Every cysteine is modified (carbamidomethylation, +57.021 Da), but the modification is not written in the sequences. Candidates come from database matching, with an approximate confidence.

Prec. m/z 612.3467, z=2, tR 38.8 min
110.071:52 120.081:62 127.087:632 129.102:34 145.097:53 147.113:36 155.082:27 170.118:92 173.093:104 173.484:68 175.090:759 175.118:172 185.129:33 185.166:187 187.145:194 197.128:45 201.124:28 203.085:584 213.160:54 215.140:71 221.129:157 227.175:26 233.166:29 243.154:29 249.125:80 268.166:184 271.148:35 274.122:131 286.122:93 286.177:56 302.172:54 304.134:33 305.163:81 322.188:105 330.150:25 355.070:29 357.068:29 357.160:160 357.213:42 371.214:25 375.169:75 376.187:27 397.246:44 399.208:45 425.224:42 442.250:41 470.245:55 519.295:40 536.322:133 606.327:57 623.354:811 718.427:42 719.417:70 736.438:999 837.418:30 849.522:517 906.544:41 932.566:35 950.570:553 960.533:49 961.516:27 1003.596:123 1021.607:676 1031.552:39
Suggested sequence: AMATLLSK[hydroxyisobutyryl]FR
Confidence: fairly confident
PTMs: hydroxyisobutyrylation on K8
Formula: C55H94N14O15S
Theoretical neutral mass: 1222.6744 Da
Share of listed intensity explained: 78%
Cleavages seen: 8 of 9
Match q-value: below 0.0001
From protein: Solute carrier family 12 member 2 (Slc12a2, P55012)
Neutral mass: 1222.679 Da
Order not fixed by the main ion series: A1-M2
Explained peaks:
y5: 736.438
y4: 623.354
a2: 175.090
y8: 1021.607
b2: 203.085
y7: 950.570
y6: 849.522
internal TL-CO: 187.145
internal ATL-H2O: 268.166
y1: 175.118
b4-H2O: 357.160
y3: 536.322
b3: 274.122
y8-H2O: 1003.596
y2: 322.188
internal AT: 173.093
internal MAT-H2O: 286.122
y2-NH3: 305.163
b4: 375.169
internal TL: 215.140
y5-NH3: 719.417
imm F: 120.081
y4-NH3: 606.327
internal ATL: 286.177
b5-H2O: 470.245
internal SK[hydroxyisobutyryl]: 302.172
internal AT-CO: 145.097
internal TL-H2O: 197.128
y5-H2O: 718.427
y3-NH3: 519.295
y7-H2O: 932.566
internal MAT: 304.134
internal LS: 201.124
internal AT-H2O: 155.082
internal LL: 227.175

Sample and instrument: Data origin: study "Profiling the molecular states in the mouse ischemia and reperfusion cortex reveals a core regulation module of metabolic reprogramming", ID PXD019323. The sample was sourced from Mus musculus. Protease: trypsin. Note that the data were acquired on Q Exactive Plus with HCD fragmentation.